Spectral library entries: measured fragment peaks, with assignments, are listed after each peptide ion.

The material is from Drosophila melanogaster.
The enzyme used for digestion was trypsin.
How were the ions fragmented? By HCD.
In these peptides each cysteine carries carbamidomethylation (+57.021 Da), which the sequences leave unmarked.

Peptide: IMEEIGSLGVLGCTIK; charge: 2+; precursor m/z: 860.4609
101.072 3
102.056 3 imm. E
104.054 5 imm. M
120.082 27
122.732 4
129.103 6 y1-H2O
130.087 3 y1-NH3
136.076 33
147.113 7 y1
169.134 24
175.120 9
187.145 5 internal-TI-CO
191.119 3
197.130 4 internal-TI-H2O
210.080 8
213.089 6
215.140 6 internal-TI
217.138 45 a2
219.114 3
225.124 2 internal-EI-H2O
226.120 6
231.099 4 internal-EE-CO
233.096 4 internal-ME-CO
235.109 4
240.136 3 internal-IGS-H2O
241.083 5 internal-EE-H2O
243.135 4 internal-EI
245.133 35 b2
258.146 3 internal-IGS
259.094 20 internal-EE
260.198 3 y2
261.091 13 internal-ME
266.151 3
286.178 3
302.151 10
303.399 17
312.168 4
320.162 7
326.173 4
329.195 28
332.162 5
339.204 6
343.236 3 y3-H2O
346.179 4 a3
354.167 5 internal-EEI-H2O
357.216 4 internal-SLGV
361.246 5 y3
372.177 11 internal-EEI
373.189 5
374.175 20 b3
389.221 5
390.135 26 internal-MEE
411.189 3
415.237 5 y8-H2O²⁺
433.247 3
457.251 7
458.192 6
475.224 9 a4
476.289 3
478.279 2
482.264 2
485.263 3
486.273 6
503.219 33 b4
504.284 4
521.278 6 y4
560.242 3
566.770 15
571.282 4
578.300 30 y5
588.309 4 a5
607.322 5
616.304 3 b5
620.317 9
674.022 3
674.088 2
691.389 26 y6
692.383 5
742.346 4 b7-H2O
789.342 6
790.453 11 y7
802.388 3
809.379 5
820.396 7
847.475 59 y8
889.555 4
935.428 6
938.430 5
960.559 21 y9
1022.456 11
1035.475 14
1047.593 19 y10
1086.601 5 y11-H2O
1104.614 100 y11
1132.529 16
1185.522 10
1217.698 26 y12
1328.729 3 y13-H2O
1346.743 11 y13
1475.786 10 y14
Match confidence: high, 99%

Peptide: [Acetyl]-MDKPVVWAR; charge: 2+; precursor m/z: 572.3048
104.054 4 imm. M
110.072 2
116.071 3
120.081 2
129.103 52
136.076 2
143.082 8
146.064 6 a1
147.113 1
158.093 1 y1-NH3
159.092 1 imm. W
169.134 3 internal-PV-CO
174.059 6 b1
175.120 10 y1
184.109 2
191.086 4
193.081 1
197.129 3 internal-PV
198.124 1
209.093 5
219.081 2
221.077 1
221.104 1
226.120 28
227.104 1
244.130 19 internal-DK
246.157 2 y2
289.087 1 b2
296.198 3 internal-PVV
303.403 6
356.147 1
364.217 2 y6²⁺
399.172 1 b3-H2O
415.210 2 y3-NH3
428.265 3 y7²⁺
432.237 4 y3
444.157 2
467.227 2
531.306 7 y4
630.375 6 y5
674.190 2
680.377 1
694.356 2 b6-H2O
696.360 2
710.401 2 y6-NH3
727.428 100 y6
793.461 2
809.384 2
810.385 2
811.388 3
855.524 4 y7
860.432 1
922.488 2
923.474 2
924.472 6
970.554 5 y8
Match confidence: high, 99%